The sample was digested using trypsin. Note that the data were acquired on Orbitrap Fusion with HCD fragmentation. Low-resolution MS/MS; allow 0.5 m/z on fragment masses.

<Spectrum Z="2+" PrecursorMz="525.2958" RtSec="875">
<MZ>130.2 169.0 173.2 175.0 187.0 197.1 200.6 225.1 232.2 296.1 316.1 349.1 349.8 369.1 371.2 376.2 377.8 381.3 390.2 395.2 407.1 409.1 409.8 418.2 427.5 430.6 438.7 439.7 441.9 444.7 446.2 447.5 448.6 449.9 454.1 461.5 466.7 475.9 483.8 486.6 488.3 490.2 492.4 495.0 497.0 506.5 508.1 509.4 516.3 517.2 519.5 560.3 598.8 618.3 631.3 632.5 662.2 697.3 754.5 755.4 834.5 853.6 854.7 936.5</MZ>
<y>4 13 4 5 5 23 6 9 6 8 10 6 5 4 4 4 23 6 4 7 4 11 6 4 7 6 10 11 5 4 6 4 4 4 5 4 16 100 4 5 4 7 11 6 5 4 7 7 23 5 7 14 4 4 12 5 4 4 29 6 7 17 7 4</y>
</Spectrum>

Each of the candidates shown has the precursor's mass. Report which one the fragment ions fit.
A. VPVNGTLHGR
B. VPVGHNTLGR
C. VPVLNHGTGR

Best fit: B

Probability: 99%
Explained peaks: 169.0 (a2); 175.0 (y1); 197.1 (b2); 232.2 (y2); 296.1 (b3); 377.8 (y7(2+)); 446.2 (y4); 475.9 (y9(2+)); 490.2 (b5); 516.3 (precursor-H2O(2+)); 560.3 (y5); 697.3 (y6); 754.5 (y7); 755.4 (y7 13C); 853.6 (y8); 854.7 (y8 13C)